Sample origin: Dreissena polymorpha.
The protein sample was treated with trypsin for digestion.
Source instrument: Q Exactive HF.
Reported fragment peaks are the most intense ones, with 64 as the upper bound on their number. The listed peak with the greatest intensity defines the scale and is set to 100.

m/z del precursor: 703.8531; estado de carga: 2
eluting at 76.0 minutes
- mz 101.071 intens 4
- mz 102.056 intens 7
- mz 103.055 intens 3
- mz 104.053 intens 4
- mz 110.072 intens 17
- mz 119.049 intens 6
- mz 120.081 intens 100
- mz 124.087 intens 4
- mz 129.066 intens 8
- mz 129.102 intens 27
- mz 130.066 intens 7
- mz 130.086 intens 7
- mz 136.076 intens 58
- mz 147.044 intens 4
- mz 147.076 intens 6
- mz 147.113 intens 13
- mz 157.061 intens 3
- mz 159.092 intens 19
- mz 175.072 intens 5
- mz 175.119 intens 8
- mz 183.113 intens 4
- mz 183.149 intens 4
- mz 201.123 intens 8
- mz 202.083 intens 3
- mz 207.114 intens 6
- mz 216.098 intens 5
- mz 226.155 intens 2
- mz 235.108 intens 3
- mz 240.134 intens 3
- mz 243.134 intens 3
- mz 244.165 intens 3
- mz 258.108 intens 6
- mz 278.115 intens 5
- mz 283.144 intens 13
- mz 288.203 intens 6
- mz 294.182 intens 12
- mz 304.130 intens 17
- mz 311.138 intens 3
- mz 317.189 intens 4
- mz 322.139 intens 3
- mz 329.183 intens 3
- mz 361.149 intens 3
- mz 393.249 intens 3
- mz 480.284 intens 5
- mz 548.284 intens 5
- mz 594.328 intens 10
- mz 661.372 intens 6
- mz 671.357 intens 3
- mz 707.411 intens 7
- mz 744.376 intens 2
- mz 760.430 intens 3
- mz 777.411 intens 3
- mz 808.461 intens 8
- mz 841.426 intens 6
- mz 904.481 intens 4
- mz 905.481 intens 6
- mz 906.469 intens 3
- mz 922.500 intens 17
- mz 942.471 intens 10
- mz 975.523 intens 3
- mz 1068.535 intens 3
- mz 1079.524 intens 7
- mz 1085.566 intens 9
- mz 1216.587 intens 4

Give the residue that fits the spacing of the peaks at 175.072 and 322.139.
The distance between the peaks is 147.067, which fits the residue mass of phenylalanine (F), 147.068.

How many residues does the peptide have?
Length: 12 residues.

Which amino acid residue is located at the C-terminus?
That is lysine (K).

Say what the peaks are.
147.113 -> y1+ +K | 294.182 -> y2+ +F | 393.249 -> y3+ +V | 480.284 -> y4+ +S | 594.328 -> y5+ +N | 707.411 -> y6+ +I | 808.461 -> y7+ +T | 922.500 -> y8+ +N | 1085.566 -> y9+ +Y | 175.072 -> b2+ +SS | 322.139 -> b3+ +F | 129.102 -> y1-H2O+ | 130.086 -> y1-NH3+ | 904.481 -> y8-H2O+ | 905.481 -> y8-NH3+ | 1068.535 -> y9-NH3+ | 157.061 -> b2-H2O+ | 304.130 -> b3-H2O+ | 147.076 -> a2+ | 202.083 -> internal NS | 207.114 -> internal SF-CO | 216.098 -> internal NT | 235.108 -> internal SF | 278.115 -> internal YN | 283.144 -> internal FY-CO | 311.138 -> internal FY | 329.183 -> internal NTI | 120.081 -> imm(F) | 136.076 -> imm(Y)

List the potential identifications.
SSFYNTINSVFK
Est. probability: 99%

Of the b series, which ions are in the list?
b2 and b3.

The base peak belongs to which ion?
At m/z 120.081: imm(F), corresponding to the immonium ion of phenylalanine.